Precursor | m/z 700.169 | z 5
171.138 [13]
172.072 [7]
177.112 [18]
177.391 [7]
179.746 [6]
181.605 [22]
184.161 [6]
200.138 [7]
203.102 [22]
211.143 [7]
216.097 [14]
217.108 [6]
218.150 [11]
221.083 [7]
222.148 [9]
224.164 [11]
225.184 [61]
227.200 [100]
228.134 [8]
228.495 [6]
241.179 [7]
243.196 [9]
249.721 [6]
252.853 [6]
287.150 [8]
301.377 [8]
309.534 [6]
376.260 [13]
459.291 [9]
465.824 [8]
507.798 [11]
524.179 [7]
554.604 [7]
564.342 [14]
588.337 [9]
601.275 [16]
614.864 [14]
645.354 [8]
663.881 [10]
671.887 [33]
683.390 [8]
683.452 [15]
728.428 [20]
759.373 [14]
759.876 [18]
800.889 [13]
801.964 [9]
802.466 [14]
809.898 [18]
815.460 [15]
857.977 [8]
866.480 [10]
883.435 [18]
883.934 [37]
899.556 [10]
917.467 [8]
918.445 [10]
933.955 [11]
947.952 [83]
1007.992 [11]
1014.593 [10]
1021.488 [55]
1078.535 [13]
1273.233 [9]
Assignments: 947.952 b16++ | 1021.488 b17++ | 883.934 b15++ iso1 | 671.887 y13++ | 728.428 y14++ | 809.898 b14++ | 883.435 b15++ | 759.876 b13++ iso1 | 815.460 y8 | 759.373 b13++ | 564.342 y11++ | 614.864 y12++ | 802.466 y15++ iso1 | 800.889 b14-H2O++ | 218.150 y2 | 507.798 y10++ | 1014.593 y10 | 866.480 y16++ | 588.337 y6 | 459.291 y5 | 801.964 y15++ | 857.977 y16-NH3++ | 200.138 y2-H2O | 172.072 b2
Call: GNINAVTRRDYQETFEFINTLAKNLEGALAK [90%]
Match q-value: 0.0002; Residues the ladder does not order: G1-N2, I3-E13, A22-K23, N24-L25, G27-L29, A30-K31

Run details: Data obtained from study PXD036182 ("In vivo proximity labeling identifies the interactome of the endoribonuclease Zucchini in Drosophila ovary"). The sample is from Drosophila melanogaster. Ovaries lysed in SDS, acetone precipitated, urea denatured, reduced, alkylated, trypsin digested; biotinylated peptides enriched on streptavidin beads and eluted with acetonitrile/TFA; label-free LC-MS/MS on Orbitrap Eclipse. Sample conditions: material: ovary; extract: streptavidin-enriched biotinylated peptides. enzyme=trypsin. MS instrument: Orbitrap Eclipse | fragmentation: HCD.